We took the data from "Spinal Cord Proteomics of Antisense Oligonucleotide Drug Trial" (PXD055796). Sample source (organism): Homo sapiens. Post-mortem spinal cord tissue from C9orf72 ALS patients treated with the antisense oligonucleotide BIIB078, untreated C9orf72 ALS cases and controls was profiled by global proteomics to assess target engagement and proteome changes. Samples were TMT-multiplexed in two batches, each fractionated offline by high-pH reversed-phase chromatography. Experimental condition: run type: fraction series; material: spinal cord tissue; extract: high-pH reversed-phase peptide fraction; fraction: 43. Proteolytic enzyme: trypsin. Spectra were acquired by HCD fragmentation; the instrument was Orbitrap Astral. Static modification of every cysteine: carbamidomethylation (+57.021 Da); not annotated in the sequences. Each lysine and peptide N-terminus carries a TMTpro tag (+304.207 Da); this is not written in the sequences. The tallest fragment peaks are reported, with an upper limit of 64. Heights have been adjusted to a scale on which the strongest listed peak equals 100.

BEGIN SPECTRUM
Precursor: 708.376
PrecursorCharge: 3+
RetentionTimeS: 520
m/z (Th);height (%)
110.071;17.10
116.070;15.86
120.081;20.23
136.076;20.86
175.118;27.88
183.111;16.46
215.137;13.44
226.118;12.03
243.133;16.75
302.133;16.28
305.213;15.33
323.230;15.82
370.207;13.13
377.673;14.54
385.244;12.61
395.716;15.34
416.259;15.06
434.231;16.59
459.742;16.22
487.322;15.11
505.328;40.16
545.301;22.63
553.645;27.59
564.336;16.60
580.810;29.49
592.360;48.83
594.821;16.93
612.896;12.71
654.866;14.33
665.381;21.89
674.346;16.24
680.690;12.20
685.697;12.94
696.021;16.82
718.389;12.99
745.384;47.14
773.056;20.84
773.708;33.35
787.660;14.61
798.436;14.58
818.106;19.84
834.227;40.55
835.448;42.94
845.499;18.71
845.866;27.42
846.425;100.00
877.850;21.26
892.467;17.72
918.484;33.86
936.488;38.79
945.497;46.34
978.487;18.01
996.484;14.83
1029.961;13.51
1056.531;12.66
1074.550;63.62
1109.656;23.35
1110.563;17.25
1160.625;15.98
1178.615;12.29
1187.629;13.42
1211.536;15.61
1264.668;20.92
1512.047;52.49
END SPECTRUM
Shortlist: {"SLSDQTLEVTAEEIQR": "99%"}
Molecular formula: C83[13C]7H152N22[15N]2O34 | Bonds covered: 12 of 15 | Precursor neutral mass: 2122.106 Da | Peptide ends: one end was not made by the enzyme
Interpreted peaks:
175.118 y1
215.137 internal-TL
243.133 internal-LE
302.133 internal-TAE
305.213 cleaved tag
416.259 y3
487.322 b2-H2O
505.328 b2
545.301 y4
592.360 b3
674.346 y5
745.384 y6
835.448 b5
846.425 y7
918.484 b6-H2O
936.488 b6
945.497 y8
1056.531 y9-H2O
1074.550 y9
1160.625 b8-H2O
1178.615 b8
1187.629 y10